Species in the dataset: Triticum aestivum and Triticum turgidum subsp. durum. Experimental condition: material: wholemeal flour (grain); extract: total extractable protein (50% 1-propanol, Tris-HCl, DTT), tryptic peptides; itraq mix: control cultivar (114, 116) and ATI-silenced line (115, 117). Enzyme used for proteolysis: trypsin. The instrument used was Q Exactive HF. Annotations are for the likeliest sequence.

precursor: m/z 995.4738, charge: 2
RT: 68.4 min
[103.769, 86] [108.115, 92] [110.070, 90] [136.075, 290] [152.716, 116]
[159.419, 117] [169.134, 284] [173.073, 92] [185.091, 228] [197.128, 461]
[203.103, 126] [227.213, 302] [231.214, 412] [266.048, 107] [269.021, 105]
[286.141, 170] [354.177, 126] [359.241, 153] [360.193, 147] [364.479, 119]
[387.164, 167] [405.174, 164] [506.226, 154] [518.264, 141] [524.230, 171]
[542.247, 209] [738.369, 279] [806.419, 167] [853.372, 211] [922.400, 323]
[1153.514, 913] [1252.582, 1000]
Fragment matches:
542.247  y5
738.369  y7
359.241  b2
853.372  b6
1153.514  b9
1252.582  b10
203.103  y2-H2O
524.230  y5-H2O
922.400  b7-H2O
169.134  VP-CO internal
197.128  VP internal
360.193  PVY internal
518.264  PVYGT internal
136.075  immonium Y
Sequences that fit:
1) (itraq4)-TLPTM(ox)C(mmts)SVNVPVYGTTT - more likely than not